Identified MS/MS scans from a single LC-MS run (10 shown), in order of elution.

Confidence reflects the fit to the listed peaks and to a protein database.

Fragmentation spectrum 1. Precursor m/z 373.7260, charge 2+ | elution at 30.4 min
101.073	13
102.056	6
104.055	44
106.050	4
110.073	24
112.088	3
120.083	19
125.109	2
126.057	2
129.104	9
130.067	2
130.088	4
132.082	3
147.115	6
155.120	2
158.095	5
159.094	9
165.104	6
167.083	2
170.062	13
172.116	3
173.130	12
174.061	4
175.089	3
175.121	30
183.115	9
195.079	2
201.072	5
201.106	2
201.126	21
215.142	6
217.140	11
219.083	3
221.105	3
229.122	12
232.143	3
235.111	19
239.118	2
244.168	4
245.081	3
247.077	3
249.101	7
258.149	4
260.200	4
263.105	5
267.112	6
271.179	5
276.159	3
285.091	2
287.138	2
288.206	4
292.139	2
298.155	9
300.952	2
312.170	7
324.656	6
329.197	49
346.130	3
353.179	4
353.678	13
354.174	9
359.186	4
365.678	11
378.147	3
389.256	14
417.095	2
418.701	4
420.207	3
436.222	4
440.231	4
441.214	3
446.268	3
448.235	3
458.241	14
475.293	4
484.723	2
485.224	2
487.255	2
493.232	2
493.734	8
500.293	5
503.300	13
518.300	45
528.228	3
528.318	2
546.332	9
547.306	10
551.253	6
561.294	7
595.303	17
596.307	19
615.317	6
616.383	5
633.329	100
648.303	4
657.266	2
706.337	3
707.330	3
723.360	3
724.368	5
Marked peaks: {"Q immonium": 101.073, "y1-H2O": 129.104, "y1-NH3": 130.088, "y1": 147.115, "a2": 173.130, "b2-H2O": 183.115, "b2": 201.126, "a3": 244.168, "y2": 260.200, "y4": 475.293, "b5": 487.255, "y5-H2O": 528.318, "y5": 546.332}
Putative peptide: LSASQLK
Probability: 90%
Also possible: none in contention
PTMs: none
Bond coverage: 4 of 6
Probably co-isolated: MDFQHEPGR [z=3] - y1 175.121, y2 232.143, b2 247.077, y3 329.197, y4 458.241, y5 595.303, y6 723.360

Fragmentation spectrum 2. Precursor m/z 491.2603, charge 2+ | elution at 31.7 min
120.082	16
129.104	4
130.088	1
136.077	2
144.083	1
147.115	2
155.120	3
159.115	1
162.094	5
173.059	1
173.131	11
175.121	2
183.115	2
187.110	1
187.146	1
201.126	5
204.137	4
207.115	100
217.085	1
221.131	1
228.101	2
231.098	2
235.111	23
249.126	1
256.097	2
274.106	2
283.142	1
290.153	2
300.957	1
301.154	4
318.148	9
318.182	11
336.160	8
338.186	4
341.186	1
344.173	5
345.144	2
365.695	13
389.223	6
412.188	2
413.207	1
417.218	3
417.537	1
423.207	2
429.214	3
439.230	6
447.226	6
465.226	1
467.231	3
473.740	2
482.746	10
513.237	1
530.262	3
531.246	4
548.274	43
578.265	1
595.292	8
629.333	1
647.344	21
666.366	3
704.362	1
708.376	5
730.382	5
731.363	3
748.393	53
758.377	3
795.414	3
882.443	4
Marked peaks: {"Y immonium": 136.077, "a2": 159.115, "y1": 175.121, "b2": 187.110, "y2": 338.186, "parent-NH3²⁺": 482.746, "y5": 666.366, "y6": 795.414, "y7": 882.443}
Putative peptide: VSESIQYR
Probability: 90%
Also possible: none in contention
PTMs: none
Bond coverage: 5 of 7
Probably co-isolated: SFTVTENGK [z=2] - y1 147.115, y2 204.137, b2 235.111, y3 318.182, b3 336.160, y4 447.226, y5 548.274, y6 647.344, y7 748.393

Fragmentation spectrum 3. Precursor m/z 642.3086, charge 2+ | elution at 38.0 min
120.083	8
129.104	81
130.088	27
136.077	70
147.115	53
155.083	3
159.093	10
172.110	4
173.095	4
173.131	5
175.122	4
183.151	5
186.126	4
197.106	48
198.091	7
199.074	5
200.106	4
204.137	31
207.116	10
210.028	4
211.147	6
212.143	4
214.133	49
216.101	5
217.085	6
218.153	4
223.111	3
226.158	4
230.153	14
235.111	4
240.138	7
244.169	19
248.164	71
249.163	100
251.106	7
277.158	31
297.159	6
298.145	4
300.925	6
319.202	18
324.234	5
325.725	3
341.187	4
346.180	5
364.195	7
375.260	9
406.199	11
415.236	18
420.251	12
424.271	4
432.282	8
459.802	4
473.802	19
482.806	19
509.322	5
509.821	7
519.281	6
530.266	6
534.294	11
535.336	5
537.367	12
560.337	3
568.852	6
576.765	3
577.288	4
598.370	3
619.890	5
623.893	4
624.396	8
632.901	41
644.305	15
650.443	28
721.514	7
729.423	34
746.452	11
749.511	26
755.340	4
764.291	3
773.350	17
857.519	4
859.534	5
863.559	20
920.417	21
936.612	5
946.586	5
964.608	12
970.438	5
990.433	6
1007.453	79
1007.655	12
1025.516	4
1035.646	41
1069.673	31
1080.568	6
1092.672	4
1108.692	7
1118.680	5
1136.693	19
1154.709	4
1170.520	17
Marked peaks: {"F immonium": 120.083, "y1-H2O": 129.104, "y1-NH3": 130.088, "Y immonium": 136.077, "y1": 147.115, "y2-H2O": 226.158, "y2": 244.169, "a2": 249.163, "b2": 277.158, "y3-NH3": 341.187, "b3-H2O": 346.180, "b3": 364.195, "y4": 415.236, "y5": 530.266, "y10-H2O²⁺": 576.765, "y6": 644.305, "y7-H2O": 755.340, "y7": 773.350, "y8": 920.417, "y9-NH3": 990.433, "y9": 1007.453, "y10": 1170.520}
Putative peptide: IYSFENDGNPK
Probability: 99%
Also possible: none in contention
PTMs: none
Bond coverage: 9 of 10
Probably co-isolated: GRPIIIVNTATK [z=2] - b2 214.133, y2 248.164, y3 319.202, y4 420.251, b4 424.271, y5 534.294, b6 650.443, y7 746.452, b7 749.511, y8 859.534, b8 863.559, b9 964.608, b10 1035.646, y10 1069.673, b11 1136.693

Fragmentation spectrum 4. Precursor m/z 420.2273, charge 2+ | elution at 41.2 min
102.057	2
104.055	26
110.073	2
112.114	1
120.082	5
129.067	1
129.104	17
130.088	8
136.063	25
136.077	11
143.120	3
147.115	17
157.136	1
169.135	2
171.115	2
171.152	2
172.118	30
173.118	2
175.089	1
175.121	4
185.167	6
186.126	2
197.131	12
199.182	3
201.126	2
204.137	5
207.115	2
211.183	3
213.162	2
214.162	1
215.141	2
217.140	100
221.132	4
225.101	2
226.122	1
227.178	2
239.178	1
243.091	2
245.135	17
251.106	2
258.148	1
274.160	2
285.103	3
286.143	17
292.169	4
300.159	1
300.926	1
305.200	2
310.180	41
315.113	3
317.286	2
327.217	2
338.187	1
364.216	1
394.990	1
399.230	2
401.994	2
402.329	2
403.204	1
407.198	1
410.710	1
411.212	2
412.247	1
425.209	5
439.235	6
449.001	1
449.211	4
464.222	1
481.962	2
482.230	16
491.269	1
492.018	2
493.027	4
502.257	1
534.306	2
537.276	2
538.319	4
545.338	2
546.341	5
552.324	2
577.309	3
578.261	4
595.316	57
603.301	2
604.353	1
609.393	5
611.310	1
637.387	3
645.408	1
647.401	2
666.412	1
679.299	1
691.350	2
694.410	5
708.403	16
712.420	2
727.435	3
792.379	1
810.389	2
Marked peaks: {"M immonium": 104.055, "y1-H2O": 129.104, "y1-NH3": 130.088, "Y immonium": 136.077, "internal LG-CO": 143.120, "y1": 147.115, "internal LG": 171.115, "internal IL-CO": 199.182, "a2": 217.140, "internal IL": 227.178, "b2": 245.135, "internal LGD": 286.143, "y2-H2O": 292.169, "y2": 310.180, "internal ILGD": 399.230, "y3-H2O": 407.198, "y3": 425.209, "internal LGDY": 449.211, "y4-H2O": 464.222, "y4": 482.230, "y5-H2O": 577.309, "y5": 595.316, "y6": 708.403}
Putative peptide: MILGDYK
Probability: 99%
Also possible: none in contention
PTMs: none
Bond coverage: 6 of 6

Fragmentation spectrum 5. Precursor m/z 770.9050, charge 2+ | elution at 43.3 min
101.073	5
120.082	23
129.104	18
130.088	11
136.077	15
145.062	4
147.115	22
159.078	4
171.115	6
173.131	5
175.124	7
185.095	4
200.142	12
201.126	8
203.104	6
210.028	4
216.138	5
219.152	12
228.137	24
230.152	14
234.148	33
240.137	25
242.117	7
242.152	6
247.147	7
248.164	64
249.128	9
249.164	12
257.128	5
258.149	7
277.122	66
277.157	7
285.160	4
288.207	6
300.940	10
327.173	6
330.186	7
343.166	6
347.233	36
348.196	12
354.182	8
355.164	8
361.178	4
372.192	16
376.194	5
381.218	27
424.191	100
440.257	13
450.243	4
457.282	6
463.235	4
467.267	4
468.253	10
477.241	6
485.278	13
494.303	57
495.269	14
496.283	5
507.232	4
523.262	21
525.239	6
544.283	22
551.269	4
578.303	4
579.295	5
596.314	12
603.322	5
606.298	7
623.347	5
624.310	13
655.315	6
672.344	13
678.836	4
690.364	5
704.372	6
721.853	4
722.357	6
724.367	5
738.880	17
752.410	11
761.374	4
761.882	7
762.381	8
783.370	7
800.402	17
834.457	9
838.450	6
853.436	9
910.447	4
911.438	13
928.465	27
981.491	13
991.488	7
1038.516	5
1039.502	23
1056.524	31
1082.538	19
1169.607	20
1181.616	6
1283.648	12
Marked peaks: {"Q immonium": 101.073, "F immonium": 120.082, "y1-H2O": 129.104, "y1-NH3": 130.088, "Y immonium": 136.077, "b2": 145.062, "y1": 147.115, "y2-H2O": 216.138, "a3": 230.152, "y2": 234.148, "b3-H2O": 240.137, "b3": 258.149, "b4-H2O": 354.182, "b4-NH3": 355.164, "b4": 372.192, "y3": 381.218, "a5": 457.282, "b5-H2O": 467.267, "b5-NH3": 468.253, "b5": 485.278, "y4": 544.283, "b6-NH3": 596.314, "y5-NH3": 655.315, "y5": 672.344, "y11-NH3²⁺": 690.364, "b7-NH3": 724.367, "parent-NH3²⁺": 762.381, "y6-NH3": 783.370, "y6": 800.402, "y7-H2O": 910.447, "y7-NH3": 911.438, "y7": 928.465, "y8-H2O": 1038.516, "y8-NH3": 1039.502, "y8": 1056.524, "y9": 1169.607, "y10": 1283.648}
Putative peptide: GSLNLQQQQYFSK
Probability: 99%
Also possible: none in contention
PTMs: none
Bond coverage: 11 of 12

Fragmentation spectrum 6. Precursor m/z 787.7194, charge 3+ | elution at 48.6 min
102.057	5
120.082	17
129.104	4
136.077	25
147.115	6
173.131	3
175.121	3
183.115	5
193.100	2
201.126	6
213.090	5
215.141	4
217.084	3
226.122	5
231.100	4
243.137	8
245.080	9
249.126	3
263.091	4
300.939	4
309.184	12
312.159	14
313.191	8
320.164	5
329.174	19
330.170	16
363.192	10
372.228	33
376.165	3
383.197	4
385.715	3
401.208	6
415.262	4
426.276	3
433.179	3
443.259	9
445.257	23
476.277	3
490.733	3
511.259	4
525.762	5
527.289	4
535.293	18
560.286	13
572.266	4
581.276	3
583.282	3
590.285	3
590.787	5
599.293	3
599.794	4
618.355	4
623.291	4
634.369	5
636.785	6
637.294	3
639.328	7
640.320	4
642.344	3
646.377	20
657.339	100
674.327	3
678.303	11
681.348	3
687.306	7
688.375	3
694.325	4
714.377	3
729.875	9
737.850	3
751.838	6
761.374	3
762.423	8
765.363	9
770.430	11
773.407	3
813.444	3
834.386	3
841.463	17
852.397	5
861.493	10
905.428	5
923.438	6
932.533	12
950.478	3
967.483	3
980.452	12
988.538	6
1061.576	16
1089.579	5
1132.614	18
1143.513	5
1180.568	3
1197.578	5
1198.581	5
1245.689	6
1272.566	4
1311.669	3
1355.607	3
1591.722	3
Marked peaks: {"E immonium": 102.057, "F immonium": 120.082, "Y immonium": 136.077, "y1": 175.121, "internal PD": 213.090, "internal DE-CO": 217.084, "internal ET": 231.100, "internal DE": 245.080, "internal TF": 249.126, "y7-H2O²⁺": 320.164, "y7²⁺": 329.174, "internal IPDG": 383.197, "y8²⁺": 385.715, "y5": 445.257, "b11²⁺": 490.733, "y6": 560.286, "b12²⁺": 572.266, "b6": 623.291, "b13²⁺": 636.785, "y7-H2O": 639.328, "y7-NH3": 640.320, "y7": 657.339, "b14-H2O²⁺": 678.303, "b14²⁺": 687.306, "b7": 694.325, "b15-H2O²⁺": 751.838, "b8": 765.363, "y8": 770.430, "b9-H2O": 834.386, "y9": 841.463, "b9": 852.397, "b10-H2O": 905.428, "b10": 923.438, "b11": 980.452, "y10": 988.538, "y11": 1089.579, "b12": 1143.513, "b13": 1272.566, "b14-H2O": 1355.607, "b16": 1591.722}
Putative peptide: GALHDEAASAGYETFAIPDGVGGR
Probability: 99%
Also possible: none in contention
PTMs: none
Bond coverage: 15 of 23
Probably co-isolated: LSELAEAVQVYPQK [z=2] - y1 147.115, b2 201.126, b3 330.170, y3 372.228, b4 443.259, y4 535.293, b7 714.377, y6 762.423, b8 813.444, y7 861.493, y8 932.533, y9 1061.576, y10 1132.614

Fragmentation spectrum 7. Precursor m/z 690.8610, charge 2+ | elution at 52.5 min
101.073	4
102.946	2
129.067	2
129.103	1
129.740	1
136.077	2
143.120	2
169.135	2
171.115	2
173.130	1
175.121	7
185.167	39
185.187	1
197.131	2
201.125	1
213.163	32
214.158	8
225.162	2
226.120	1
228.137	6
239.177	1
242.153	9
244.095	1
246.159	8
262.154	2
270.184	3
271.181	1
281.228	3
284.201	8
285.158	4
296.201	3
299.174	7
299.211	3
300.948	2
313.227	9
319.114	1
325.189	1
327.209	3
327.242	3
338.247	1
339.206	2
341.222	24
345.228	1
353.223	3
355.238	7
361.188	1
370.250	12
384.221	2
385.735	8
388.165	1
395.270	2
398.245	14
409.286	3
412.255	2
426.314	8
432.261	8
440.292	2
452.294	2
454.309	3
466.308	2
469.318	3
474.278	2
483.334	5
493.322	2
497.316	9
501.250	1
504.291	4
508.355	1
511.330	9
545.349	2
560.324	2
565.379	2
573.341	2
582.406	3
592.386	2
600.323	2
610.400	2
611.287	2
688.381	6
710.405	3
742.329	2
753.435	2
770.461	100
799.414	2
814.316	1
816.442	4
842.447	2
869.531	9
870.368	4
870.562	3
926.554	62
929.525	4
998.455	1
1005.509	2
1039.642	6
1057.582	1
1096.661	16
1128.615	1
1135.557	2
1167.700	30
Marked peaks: {"Q immonium": 101.073, "y1": 175.121, "y2": 246.159, "y3": 361.188, "y4": 474.278, "y9²⁺": 504.291, "y5": 573.341, "y6": 710.405, "b10": 1135.557}
Putative peptide: [Gln->pyro-Glu]-QFDPSLHVIDAR
Probability: 90%
Also possible: none in contention
PTMs: cyclisation to pyroglutamate on the N-terminus
Bond coverage: 7 of 11
Probably co-isolated: IVAGIGVPQISAVR [z=2] - b2 213.163, b3 284.201, b4 341.222, y3 345.228, y4 432.261, b5 454.309, b6 511.330, y5 545.349, b7 610.400, y7 770.461, y8 869.531, y9 926.554, y10 1039.642, y11 1096.661, y12 1167.700

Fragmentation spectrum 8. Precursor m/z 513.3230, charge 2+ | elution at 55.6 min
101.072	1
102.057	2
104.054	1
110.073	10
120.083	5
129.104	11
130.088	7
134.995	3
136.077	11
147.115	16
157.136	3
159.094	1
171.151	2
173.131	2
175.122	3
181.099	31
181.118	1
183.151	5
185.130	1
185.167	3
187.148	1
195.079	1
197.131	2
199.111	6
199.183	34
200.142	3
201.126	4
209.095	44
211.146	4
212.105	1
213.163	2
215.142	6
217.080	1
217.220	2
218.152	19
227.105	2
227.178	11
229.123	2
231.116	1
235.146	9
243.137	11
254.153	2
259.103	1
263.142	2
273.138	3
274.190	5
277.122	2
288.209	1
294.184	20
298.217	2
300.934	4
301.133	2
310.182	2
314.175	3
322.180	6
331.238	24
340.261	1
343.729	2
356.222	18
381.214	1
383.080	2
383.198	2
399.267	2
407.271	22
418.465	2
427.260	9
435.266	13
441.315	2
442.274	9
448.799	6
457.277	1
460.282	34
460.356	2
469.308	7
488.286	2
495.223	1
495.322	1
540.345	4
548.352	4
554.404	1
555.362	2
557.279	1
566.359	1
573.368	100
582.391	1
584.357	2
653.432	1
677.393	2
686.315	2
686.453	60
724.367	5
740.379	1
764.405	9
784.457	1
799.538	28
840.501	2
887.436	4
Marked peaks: {"a1": 102.057, "y1-H2O": 129.104, "y1-NH3": 130.088, "y1": 147.115, "internal LA-CO": 157.136, "internal PI-CO": 183.151, "internal LA": 185.130, "a2": 199.111, "internal II-CO": 199.183, "y2-H2O": 200.142, "y2-NH3": 201.126, "b2-H2O": 209.095, "internal PI": 211.146, "internal LE-CO": 215.142, "y2": 218.152, "b2": 227.105, "internal II": 227.178, "internal LE": 243.137, "internal ELA": 314.175, "b3-H2O": 322.180, "y3": 331.238, "internal IIL": 340.261, "y6²⁺": 343.729, "internal ILE": 356.222, "internal LELA": 427.260, "b4-H2O": 435.266, "y4-H2O": 442.274, "y8²⁺": 448.799, "y4": 460.282, "internal IILE": 469.308, "b5-H2O": 548.352, "y5-H2O": 555.362, "b5": 566.359, "y5": 573.368, "b6-H2O": 677.393, "y6": 686.453, "y7": 799.538}
Putative peptide: EPIILELAK
Probability: 99%
Also possible: none in contention
PTMs: none
Bond coverage: 8 of 8

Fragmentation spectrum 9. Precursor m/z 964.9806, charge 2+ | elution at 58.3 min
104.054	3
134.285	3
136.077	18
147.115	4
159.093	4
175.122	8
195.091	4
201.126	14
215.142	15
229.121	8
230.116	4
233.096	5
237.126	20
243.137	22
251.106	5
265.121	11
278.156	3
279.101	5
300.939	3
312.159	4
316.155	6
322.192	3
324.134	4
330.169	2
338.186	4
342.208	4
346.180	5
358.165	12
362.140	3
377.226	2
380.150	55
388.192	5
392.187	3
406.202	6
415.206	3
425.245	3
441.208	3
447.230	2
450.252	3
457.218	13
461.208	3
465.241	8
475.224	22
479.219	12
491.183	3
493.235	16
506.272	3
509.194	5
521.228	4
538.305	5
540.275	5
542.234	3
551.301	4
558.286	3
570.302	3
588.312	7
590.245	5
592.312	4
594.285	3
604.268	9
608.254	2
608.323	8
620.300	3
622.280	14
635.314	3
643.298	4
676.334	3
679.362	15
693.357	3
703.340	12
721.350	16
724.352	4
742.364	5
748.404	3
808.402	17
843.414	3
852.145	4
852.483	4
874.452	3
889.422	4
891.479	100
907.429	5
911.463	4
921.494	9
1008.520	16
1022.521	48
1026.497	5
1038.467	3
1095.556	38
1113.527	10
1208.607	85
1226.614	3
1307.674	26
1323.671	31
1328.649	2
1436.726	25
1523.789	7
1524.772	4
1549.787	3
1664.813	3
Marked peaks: {"M immonium": 104.054, "Y immonium": 136.077, "W immonium": 159.093, "y1": 175.122, "internal SL": 201.126, "internal DI": 229.121, "a2": 237.126, "internal YD-CO": 251.106, "b2": 265.121, "internal YD": 279.101, "y2": 338.186, "internal IEV": 342.208, "internal DIE": 358.165, "b3-H2O": 362.140, "b3": 380.150, "internal YDI": 392.187, "internal EVW": 415.206, "a4": 465.241, "b4-H2O": 475.224, "b4": 493.235, "internal YDIE": 521.228, "y4": 538.305, "a5": 594.285, "b5-H2O": 604.268, "b5": 622.280, "a6": 693.357, "b6-H2O": 703.340, "b6": 721.350, "y7-NH3": 874.452, "b7-H2O": 889.422, "y7": 891.479, "b7": 907.429, "y8": 1022.521, "b8": 1038.467, "y9": 1208.607, "y10": 1307.674, "y11": 1436.726}
Putative peptide: TYDIEVWMPQQSLYR
Probability: 99%
Also possible: none in contention
PTMs: none
Bond coverage: 10 of 14
Probably co-isolated: EIYSIDISSLEAGTQFR [z=2] - b2 243.137, y2 322.192, b3 406.202, y3 450.252, y4 551.301, y5 608.323, y6 679.362, y7 808.402, y8 921.494, y9 1008.520, y10 1095.556, y12 1323.671, y14 1523.789

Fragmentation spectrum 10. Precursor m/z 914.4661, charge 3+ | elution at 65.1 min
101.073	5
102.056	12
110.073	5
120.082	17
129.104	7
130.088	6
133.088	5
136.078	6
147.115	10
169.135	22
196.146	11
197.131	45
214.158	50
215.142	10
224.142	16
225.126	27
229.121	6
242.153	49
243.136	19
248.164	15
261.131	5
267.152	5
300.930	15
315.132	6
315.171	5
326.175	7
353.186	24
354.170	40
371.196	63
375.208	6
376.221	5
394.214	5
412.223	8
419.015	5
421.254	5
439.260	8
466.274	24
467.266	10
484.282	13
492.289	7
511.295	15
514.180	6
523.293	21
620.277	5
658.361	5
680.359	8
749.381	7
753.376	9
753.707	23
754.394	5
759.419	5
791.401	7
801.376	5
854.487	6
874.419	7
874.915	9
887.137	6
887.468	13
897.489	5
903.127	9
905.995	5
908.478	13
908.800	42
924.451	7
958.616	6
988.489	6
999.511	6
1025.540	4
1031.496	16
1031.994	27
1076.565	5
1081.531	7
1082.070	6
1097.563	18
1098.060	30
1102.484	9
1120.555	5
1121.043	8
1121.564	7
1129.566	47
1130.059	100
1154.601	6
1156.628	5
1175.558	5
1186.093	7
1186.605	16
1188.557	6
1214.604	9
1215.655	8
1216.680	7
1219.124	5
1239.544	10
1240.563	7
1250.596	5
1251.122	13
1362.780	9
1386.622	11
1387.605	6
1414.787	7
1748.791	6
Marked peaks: {"a1": 101.073, "E immonium": 102.056, "H immonium": 110.073, "F immonium": 120.082, "y1-H2O": 129.104, "y1-NH3": 130.088, "y1": 147.115, "a2": 214.158, "b2-H2O": 224.142, "b2-NH3": 225.126, "b2": 242.153, "y2": 248.164, "internal VSQ": 315.171, "b3-H2O": 353.186, "b3-NH3": 354.170, "b3": 371.196, "internal QVF": 375.208, "y3": 376.221, "internal PVSQ": 412.223, "internal ELPV": 439.260, "b4-H2O": 466.274, "b4": 484.282, "internal PVSQV": 511.295, "y4": 523.293, "y10²⁺": 620.277, "internal PVSQVF": 658.361, "y14²⁺": 874.419, "y14²⁺+i": 874.915, "y17²⁺": 1031.496, "y17²⁺+i": 1031.994, "y19-CH4SO²⁺": 1097.563, "y19-CH4SO²⁺+i": 1098.060, "y9": 1102.484, "y19-H2O²⁺": 1120.555, "y19-NH3²⁺": 1121.043, "y19²⁺": 1129.566, "y19²⁺+i": 1130.059, "y20²⁺": 1186.093, "y20²⁺+i": 1186.605, "y10": 1239.544, "y11": 1386.622}
Putative peptide: QLELPVSQVFTIFHSEM[Oxidation]TDFQTK
Probability: 99%
Also possible: none in contention
PTMs: oxidation on M17
Bond coverage: 12 of 22

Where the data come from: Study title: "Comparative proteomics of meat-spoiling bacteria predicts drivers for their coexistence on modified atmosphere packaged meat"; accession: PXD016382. Experimental condition: material: bacterial cells; medium: meat simulation medium; time: exponential growth phase. The protease used was trypsin. Precursors were fragmented using HCD; instrument: Q Exactive HF-X.